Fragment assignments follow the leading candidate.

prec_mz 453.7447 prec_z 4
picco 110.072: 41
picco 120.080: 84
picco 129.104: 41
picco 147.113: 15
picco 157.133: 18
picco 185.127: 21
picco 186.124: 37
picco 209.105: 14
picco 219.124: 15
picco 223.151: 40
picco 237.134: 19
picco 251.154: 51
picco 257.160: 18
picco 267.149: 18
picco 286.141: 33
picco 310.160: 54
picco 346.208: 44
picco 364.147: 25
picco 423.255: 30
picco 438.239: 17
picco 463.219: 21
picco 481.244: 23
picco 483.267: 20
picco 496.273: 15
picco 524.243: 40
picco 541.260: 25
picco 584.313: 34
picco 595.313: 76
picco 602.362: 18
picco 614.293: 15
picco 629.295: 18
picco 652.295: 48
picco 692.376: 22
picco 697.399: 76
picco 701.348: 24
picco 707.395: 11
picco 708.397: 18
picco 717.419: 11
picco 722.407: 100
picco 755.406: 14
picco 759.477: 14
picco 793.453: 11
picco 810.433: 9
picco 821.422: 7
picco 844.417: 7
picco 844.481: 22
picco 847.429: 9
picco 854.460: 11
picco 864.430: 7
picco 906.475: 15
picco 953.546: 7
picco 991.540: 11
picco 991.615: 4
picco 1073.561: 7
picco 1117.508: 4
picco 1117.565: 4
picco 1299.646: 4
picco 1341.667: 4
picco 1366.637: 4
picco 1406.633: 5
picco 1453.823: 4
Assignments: 110.072 imm(H), 120.080 imm(F), 147.113 y1, 186.124 a2, 257.160 y2-H2O, 346.208 y3, 483.267 y4, 496.273 y8++, 584.313 y5, 697.399 y6, 707.395 b6, 821.422 b7, 844.481 y7, 991.540 y8
Candidates:
1) NVHLDKNFFLTHAQK (0.99)
Chemical formula: C83H126N24O22
Calculated mass: 1810.9479 Da
Error: +1.0 ppm
Matched intensity: 30%
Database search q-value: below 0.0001
Precursor neutral mass: 1810.950 Da
Residues the ladder does not order: N1-K6, A13-Q14

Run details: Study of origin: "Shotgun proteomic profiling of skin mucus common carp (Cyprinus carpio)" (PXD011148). Sample species: Cyprinus carpio. Sample details: material: skin mucus; treatment: non-exposed control; group: non-exposed control. Protein digestion was performed with trypsin. Spectra from TripleTOF 5600.